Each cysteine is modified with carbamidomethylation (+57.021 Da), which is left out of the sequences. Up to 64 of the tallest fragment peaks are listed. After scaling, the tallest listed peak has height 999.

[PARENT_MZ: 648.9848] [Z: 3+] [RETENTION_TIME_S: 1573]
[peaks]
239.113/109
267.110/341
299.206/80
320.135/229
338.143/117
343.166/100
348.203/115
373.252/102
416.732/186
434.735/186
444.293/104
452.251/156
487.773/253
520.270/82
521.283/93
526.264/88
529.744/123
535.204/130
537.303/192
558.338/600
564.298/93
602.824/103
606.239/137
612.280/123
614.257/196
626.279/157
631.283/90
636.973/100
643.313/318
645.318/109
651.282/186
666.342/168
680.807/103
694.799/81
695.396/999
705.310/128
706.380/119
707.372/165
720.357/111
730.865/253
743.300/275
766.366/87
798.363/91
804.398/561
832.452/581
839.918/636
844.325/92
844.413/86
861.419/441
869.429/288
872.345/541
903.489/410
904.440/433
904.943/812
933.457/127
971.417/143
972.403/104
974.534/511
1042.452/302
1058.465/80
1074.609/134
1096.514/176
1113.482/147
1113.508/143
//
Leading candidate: HEAFEEEVAAHHNAVVR (prob. 0.99)
Calculated mass: 1943.9238 Da
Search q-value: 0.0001
Order taken from the database: V15-R17
Explained peaks: y6 695.396; y16++ 13C 904.943; y15++ 839.918; y5 558.338; y7 832.452; y14++ 804.398; b7 872.345; y9 974.534; y16++ 904.440; y8 903.489; b2 267.110; prec-NH3+++ 643.313; b9 1042.452; b6 743.300; y9++ 487.773; y13++ 730.865; b3-H2O 320.135; b5 614.257; y10++ 537.303; y7++ 416.732; y12++ 666.342; y8++ 452.251; b10 1113.482; b8 971.417; internal FEEE 535.204; b3 338.143; y6++ 348.203; a2 239.113; y4 444.293; y3 373.252

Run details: Taxon: Adineta vaga. Conditions of this sample: material: whole animal soluble protein extract. Proteins were digested with trypsin. Source instrument: timsTOF Pro.